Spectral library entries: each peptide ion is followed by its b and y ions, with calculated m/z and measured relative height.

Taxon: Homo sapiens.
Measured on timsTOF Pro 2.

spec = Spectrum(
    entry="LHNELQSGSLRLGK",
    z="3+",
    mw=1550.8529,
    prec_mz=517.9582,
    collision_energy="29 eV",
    Mz=[251.150,317.218,337.221,365.193,365.732,409.248,473.277,473.319,494.236,529.819,586.404,594.341,607.320,651.362,673.436,719.892,730.457,735.378,817.489,945.548,966.464,1058.632],
    abundance=[866,287,365,256,543,456,473,126,999,428,277,333,873,999,400,326,656,294,677,298,242,266],
    label=["b(2)","y(3)","y(6)(2+)","b(3)","y(7)(2+)","y(8)(2+)","y(9)(2+)","y(4)","b(4)","y(10)(2+)","y(5)","y(11)(2+)","b(5)","y(12)(2+)","y(6)","y(13)(2+)","y(7)","b(6)","y(8)","y(9)","b(9)","y(10)"]
)

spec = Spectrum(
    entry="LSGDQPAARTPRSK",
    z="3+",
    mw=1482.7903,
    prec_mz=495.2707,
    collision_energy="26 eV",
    Mz=[487.299,501.230,556.320,642.344,685.860,896.458],
    abundance=[368,407,720,731,999,553],
    label=["y(4)","b(5)","y(10)(2+)","y(12)(2+)","y(13)(2+)","b(9)"]
)

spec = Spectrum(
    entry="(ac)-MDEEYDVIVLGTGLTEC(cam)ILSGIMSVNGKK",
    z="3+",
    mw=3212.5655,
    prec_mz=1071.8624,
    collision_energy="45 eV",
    Mz=[289.085,332.229,418.128,547.170,710.234,825.261,903.976,924.329,933.519,983.011,1037.413,1039.553,1136.482,1249.566,1520.765],
    abundance=[907,830,999,438,261,476,915,553,622,715,522,400,261,592,92],
    label=["b(2)","y(3)","b(3)","b(4)","b(5)","b(6)","y(17)(2+)","b(7)","y(9)","y(19)(2+)","b(8)","y(20)(2+)","b(9)","b(10)","y(28)(2+)"]
)

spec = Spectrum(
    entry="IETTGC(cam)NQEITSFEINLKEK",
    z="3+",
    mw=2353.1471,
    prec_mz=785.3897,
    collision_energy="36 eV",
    Mz=[243.134,344.182,404.250,445.229,502.251,517.334,554.306,604.830,661.372,744.461,873.504,904.383,955.470,1005.994,1020.572,1040.007,1056.518,1104.528,1107.604,1121.039,1208.652],
    abundance=[196,630,363,446,392,262,999,648,196,399,339,262,571,380,190,583,505,333,410,535,345],
    label=["b(2)","b(3)","y(3)","b(4)","b(5)","y(4)","y(9)(2+)","y(10)(2+)","y(11)(2+)","y(6)","y(7)","b(8)","y(16)(2+)","y(17)(2+)","y(8)","b(18)(2+)","y(18)(2+)","b(19)(2+)","y(9)","y(19)(2+)","y(10)"]
)

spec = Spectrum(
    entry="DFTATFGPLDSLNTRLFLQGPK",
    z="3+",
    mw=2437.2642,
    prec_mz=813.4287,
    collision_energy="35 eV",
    Mz=[263.103,364.150,435.187,536.235,683.304,687.399,740.325,849.981,878.491,952.025,1002.549,1038.068,1088.592],
    abundance=[756,655,526,614,364,884,783,466,621,823,999,628,614],
    label=["b(2)","b(3)","b(4)","b(5)","b(6)","y(12)(2+)","b(7)","y(15)(2+)","y(16)(2+)","y(17)(2+)","y(18)(2+)","y(19)(2+)","y(20)(2+)"]
)

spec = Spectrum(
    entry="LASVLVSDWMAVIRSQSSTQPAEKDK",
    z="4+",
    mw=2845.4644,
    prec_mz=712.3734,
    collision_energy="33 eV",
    Mz=[272.160,484.313,787.910,872.963,916.473,938.483,971.520,1031.523,1132.552],
    abundance=[299,443,577,484,551,525,700,659,999],
    label=["b(3)","b(5)","y(14)(2+)","y(16)(2+)","y(8)","y(17)(2+)","b(9)","y(18)(2+)","y(20)(2+)"]
)

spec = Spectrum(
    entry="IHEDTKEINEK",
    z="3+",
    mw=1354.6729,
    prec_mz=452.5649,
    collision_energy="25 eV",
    Mz=[251.150,380.193,380.714,390.198,431.237,495.220,503.282,540.770,553.272,596.267,621.802,632.325,760.420,853.405,976.495,1105.537],
    abundance=[295,467,97,392,599,242,475,647,427,255,449,999,489,198,185,286],
    label=["b(2)","b(3)","y(6)(2+)","y(3)","y(7)(2+)","b(4)","y(4)","b(9)(2+)","y(9)(2+)","b(5)","y(10)(2+)","y(5)","y(6)","b(7)","y(8)","y(9)"]
)

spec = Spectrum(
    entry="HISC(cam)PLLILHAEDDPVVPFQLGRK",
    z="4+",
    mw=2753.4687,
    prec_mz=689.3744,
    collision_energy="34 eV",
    Mz=[338.182,360.235,374.727,423.253,498.213,570.848,592.834,601.378,628.353,628.362,692.874,708.350,748.446,750.387,750.396,785.915,807.901,821.434,845.499,856.427,905.961,934.518,944.568,955.496,1047.602,1129.139],
    abundance=[409,403,222,624,225,325,559,172,362,287,412,262,275,425,328,400,999,350,537,375,256,31,153,319,194,234],
    label=["b(3)","y(3)","y(6)(2+)","y(7)(2+)","b(4)","y(10)(2+)","b(10)(2+)","y(5)","b(11)(2+)","y(11)(2+)","b(12)(2+)","b(6)","y(6)","b(13)(2+)","y(13)(2+)","y(14)(2+)","b(14)(2+)","b(7)","y(7)","b(15)(2+)","b(16)(2+)","b(8)","y(8)","b(17)(2+)","b(9)","y(20)(2+)"]
)

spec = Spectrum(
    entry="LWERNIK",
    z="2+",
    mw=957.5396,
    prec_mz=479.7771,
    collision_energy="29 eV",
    Mz=[260.197,300.171,374.240,429.213,530.341,585.314,659.383,699.357,812.441,845.463],
    abundance=[136,531,187,121,396,154,999,369,175,819],
    label=["y(2)","b(2)","y(3)","b(3)","y(4)","b(4)","y(5)","b(5)","b(6)","y(6)"]
)

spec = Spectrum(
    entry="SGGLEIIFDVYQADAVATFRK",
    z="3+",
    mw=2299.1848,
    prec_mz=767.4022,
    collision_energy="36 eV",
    Mz=[444.209,553.801,557.293,635.333,670.377,684.867,721.436,742.381,792.473,815.915,872.457,978.537,993.520,1106.595,1368.727,1483.754],
    abundance=[783,872,999,924,842,977,462,872,671,67,820,283,745,350,716,89],
    label=["b(5)","y(10)(2+)","b(6)","y(11)(2+)","b(7)","y(12)(2+)","y(6)","y(13)(2+)","y(7)","y(14)(2+)","y(15)(2+)","y(9)","y(17)(2+)","y(10)","y(12)","y(13)"]
)

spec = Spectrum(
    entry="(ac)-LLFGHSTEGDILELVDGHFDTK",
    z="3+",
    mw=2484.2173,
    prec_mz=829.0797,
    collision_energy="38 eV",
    Mz=[248.160,363.187,510.256,516.261,580.783,637.325,647.315,704.336,784.404,819.363,918.432,988.492,1006.982,1031.516,1109.027,1160.558,1273.642],
    abundance=[406,812,642,549,823,823,439,560,401,406,373,296,538,428,999,406,505],
    label=["y(2)","y(3)","y(4)","y(9)(2+)","y(10)(2+)","y(11)(2+)","y(5)","y(6)","b(14)(2+)","y(7)","y(8)","b(18)(2+)","y(18)(2+)","y(9)","y(20)(2+)","y(10)","y(11)"]
)